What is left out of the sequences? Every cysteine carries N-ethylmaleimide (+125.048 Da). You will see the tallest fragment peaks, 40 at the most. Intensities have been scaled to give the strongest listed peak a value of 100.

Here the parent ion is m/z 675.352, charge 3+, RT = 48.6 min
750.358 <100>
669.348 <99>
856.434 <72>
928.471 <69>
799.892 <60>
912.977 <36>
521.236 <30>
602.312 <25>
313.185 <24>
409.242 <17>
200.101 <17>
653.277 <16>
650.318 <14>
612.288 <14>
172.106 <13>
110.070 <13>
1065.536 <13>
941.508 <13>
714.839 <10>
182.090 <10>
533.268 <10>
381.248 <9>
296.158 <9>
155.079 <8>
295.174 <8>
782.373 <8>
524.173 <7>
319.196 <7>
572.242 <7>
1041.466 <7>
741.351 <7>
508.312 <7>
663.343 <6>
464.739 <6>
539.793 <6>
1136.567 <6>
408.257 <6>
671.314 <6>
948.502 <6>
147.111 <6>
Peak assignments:
- 147.111: y1+ +K
- 319.196: y3+ +AT
- 602.312: y6+ +PGE
- 928.471: y9+ +PTQ
- 464.739: y9++
- 1065.536: y10+ +H
- 533.268: y10++
- 1136.567: y11+ +A
- 650.318: y12++ +Y
- 714.839: y13++ +E
- 750.358: y14++ +A
- 799.892: y15++ +V
- 856.434: y16++ +L
- 912.977: y17++ +I
- 948.502: y18++ +A
- 200.101: b2+ +QA
- 313.185: b3+ +I
- 741.351: y14-H2O++
- 182.090: b2-H2O+
- 295.174: b3-H2O+
- 296.158: b3-NH3+
- 408.257: b4-H2O+
- 409.242: b4-NH3+
- 508.312: b5-NH3+
- 941.508: b9-H2O+
- 172.106: a2+
- 669.348: parent-H2O+++
- 155.079: internal PG
- 110.070: H immonium
Likeliest peptide: QAILVAEYAHPTQPGEATK
Estimated confidence: 99%
Other possibilities: none
Modified residues: none
Formula: C90H142N24O29
Matched intensity: 86%
Cleavages seen: 13 of 18
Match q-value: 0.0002
Order taken from the database: P11-Q13, P14-E16, A17-T18

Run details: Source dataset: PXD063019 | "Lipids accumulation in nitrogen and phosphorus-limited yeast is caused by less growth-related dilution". Species in the dataset: Yarrowia lipolytica and Rhodotorula toruloides. Conditions of this sample: strain: IFO0880; material: cells; method: label-free data-dependent acquisition, Orbitrap Fusion Lumos. Digestion: trypsin. Ion dissociation was performed by HCD.